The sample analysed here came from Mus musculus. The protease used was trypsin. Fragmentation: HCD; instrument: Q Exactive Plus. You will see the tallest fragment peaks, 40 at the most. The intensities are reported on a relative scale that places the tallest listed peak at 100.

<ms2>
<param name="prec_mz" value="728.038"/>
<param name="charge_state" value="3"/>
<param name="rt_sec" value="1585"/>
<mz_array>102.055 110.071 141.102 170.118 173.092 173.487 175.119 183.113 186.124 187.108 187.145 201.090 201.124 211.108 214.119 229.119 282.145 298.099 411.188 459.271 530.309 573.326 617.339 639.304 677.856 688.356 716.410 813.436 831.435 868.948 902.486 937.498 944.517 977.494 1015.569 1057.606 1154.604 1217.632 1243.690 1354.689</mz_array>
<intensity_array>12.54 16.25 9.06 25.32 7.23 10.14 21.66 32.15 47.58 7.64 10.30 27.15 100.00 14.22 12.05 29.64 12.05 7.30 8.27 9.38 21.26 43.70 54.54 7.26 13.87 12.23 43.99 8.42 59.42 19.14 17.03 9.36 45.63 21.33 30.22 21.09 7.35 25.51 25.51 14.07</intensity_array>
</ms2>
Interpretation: EVAEQGK[hydroxyisobutyryl]HC[Carbamidomethyl]ILDVSANAVR
Conf.: 90%
Monoisotopic mass: 2181.0848 Da
Protein: Disks large homolog 4 (Dlg4, Q62108)
Protein's organism: Mus musculus
Precursor neutral mass: 2181.092 Da
Residues whose order the peaks leave open: E1-V2, A3-Q5, G6-K7, N16-V18
Fragment matches: 102.06 = a1, 110.07 = imm(H), 173.09 = internal AE-CO, 175.12 = y1, 187.11 = internal VS, 201.09 = internal AE, 201.12 = a2, 211.11 = b2-H2O, 229.12 = b2, 282.15 = b3-H2O, 298.10 = internal HC[Carbamidomethyl], 411.19 = b4-H2O, 459.27 = y4, 530.31 = y5, 617.34 = y6, 677.86 = y12²⁺, 716.41 = y7, 813.44 = y14²⁺, 831.44 = y8, 868.95 = y15-NH3²⁺, 944.52 = y9, 977.49 = y17²⁺, 1057.61 = y10, 1217.63 = y11, 1354.69 = y12